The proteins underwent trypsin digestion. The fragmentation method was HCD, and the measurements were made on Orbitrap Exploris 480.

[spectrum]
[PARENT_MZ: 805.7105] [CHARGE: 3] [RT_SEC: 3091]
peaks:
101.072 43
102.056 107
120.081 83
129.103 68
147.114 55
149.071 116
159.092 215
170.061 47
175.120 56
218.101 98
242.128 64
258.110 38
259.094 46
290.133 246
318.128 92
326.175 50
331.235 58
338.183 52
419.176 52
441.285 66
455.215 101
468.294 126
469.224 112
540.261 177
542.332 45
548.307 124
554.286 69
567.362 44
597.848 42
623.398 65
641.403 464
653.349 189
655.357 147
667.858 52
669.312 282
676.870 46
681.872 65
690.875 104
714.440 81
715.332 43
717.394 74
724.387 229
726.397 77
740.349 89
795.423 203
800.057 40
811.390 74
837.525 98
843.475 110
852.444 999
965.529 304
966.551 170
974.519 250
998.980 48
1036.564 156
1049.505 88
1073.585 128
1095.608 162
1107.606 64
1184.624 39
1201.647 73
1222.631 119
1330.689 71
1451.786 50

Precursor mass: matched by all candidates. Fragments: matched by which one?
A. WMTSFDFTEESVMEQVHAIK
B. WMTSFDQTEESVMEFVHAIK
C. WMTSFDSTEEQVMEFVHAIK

Answer: C (WMTSFDSTEEQVMEFVHAIK).

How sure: almost certain, 99%
Explained peaks:
- y1, 147.114
- y3, 331.235
- y4, 468.294
- y5, 567.362
- y6, 714.440
- y7, 843.475
- y8, 974.519
- y9, 1073.585
- y10, 1201.647
- y11, 1330.689
- y17++, 998.980
- y18++, 1049.505
- b2, 318.128
- b3, 419.176
- y1-H2O, 129.103
- y10-NH3, 1184.624
- a2, 290.133
- Q immonium, 101.072
- E immonium, 102.056
- F immonium, 120.081
- W immonium, 159.092
Probably mixed in: KVNVTVPVEEVDAALGAAIAMYR (3+, m/z 806.11): y1 175.120, y2 338.183, b4 441.285, y3 469.224, y4 540.261, b5 542.332, b6 641.403, y5 653.349, y6 724.387, y7 795.423, b8 837.525, y8 852.444, y9 965.529, y10 1036.564, b10 1095.608, y11 1107.606, y12 1222.631, b14 1451.786